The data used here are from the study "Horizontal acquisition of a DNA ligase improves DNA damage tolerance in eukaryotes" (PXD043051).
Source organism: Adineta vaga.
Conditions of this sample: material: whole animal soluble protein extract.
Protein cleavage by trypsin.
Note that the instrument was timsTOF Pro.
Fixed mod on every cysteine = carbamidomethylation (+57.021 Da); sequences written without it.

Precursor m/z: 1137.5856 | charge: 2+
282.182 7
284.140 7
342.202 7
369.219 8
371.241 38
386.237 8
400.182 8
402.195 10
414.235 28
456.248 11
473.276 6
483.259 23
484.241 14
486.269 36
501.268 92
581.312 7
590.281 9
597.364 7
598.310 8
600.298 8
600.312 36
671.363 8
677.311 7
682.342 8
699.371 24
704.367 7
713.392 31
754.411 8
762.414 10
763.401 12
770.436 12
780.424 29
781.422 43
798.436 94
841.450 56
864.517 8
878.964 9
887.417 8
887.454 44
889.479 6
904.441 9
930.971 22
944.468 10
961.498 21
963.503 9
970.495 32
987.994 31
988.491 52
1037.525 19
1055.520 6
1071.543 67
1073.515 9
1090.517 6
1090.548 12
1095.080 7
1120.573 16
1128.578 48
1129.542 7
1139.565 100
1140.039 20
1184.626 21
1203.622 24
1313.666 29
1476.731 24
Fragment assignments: no assignments
Candidate: unidentified